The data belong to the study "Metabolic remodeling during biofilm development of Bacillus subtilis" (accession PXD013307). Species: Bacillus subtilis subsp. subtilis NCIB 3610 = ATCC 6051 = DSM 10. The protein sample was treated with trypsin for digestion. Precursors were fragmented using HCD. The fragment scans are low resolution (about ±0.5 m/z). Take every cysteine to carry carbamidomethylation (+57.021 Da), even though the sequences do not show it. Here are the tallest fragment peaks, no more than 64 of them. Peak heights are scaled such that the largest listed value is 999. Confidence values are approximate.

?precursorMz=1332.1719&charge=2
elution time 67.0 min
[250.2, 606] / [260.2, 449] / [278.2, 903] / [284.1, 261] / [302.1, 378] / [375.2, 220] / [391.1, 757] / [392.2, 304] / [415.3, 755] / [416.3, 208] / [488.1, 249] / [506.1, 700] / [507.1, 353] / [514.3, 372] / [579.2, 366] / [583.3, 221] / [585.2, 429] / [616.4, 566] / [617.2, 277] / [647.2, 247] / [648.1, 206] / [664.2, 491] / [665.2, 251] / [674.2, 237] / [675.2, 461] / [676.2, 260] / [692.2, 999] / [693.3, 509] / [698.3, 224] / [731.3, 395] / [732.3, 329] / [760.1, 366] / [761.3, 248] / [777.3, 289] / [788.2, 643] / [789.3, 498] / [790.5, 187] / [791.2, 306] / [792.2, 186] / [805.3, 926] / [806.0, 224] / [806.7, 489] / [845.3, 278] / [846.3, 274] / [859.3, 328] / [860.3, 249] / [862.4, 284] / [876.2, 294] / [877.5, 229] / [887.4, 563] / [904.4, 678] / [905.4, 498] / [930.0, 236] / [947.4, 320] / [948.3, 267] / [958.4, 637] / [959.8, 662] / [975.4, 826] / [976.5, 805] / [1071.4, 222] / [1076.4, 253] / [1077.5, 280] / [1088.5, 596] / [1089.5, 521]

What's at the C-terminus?
K, that is, lysine.

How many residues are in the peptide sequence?
It has 22 residues.

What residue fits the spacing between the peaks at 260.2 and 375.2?
That is a gap of 115.0, so it matches aspartate (D) (residue mass 115.0).

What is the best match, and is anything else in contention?
NYIDWLVALPWTDETDDKLDLK - 99%

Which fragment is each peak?
250.2 a2+; 260.2 y2+; 278.2 b2+; 375.2 y3+; 391.1 b3+; 488.1 b4-H2O+; 506.1 b4+; 616.4 y5+; 617.2 y5+ isotope; 674.2 b5-H2O+; 675.2 b5-NH3+; 676.2 b5-NH3+ isotope; 692.2 b5+; 693.3 b5+ isotope; 731.3 y6+; 777.3 a6+; 788.2 y13++ or b6-NH3+; 805.3 b6+; 887.4 b7-NH3+; 904.4 b7+; 905.4 b7+ isotope; 930.0 y16++; 947.4 y8+; 958.4 b8-NH3+; 975.4 b8+; 1076.4 y9+; 1088.5 b9+; 1089.5 b9+ isotope